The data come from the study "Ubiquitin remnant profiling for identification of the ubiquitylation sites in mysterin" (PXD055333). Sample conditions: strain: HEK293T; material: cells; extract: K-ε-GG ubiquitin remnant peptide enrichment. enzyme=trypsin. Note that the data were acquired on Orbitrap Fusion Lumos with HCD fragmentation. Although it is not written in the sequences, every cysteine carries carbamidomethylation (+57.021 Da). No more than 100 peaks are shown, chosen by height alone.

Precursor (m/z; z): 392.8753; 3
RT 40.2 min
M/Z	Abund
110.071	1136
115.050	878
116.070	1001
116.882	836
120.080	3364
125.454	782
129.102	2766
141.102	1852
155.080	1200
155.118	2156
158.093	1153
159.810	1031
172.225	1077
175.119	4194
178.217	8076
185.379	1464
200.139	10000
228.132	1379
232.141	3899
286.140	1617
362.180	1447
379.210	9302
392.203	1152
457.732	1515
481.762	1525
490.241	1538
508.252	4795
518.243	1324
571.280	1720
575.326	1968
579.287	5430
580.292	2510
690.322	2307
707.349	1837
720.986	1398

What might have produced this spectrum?
NIK[GG]QAEFGR [very high, 99%]

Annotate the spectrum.
  120.080 immonium F
  158.093 y1-NH3
  175.119 y1
  200.139 a2
  228.132 b2
  232.141 y2
  362.180 y3-NH3
  379.210 y3
  490.241 y4-H2O
  508.252 y4
  571.280 internal-K[GG]QAE
  579.287 y5
  580.292 y5 isotope
  690.322 y6-NH3
  707.349 y6

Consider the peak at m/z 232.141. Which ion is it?
The signal at m/z 232.141 is annotated y2: the last 2 residues (GR), charge 1+.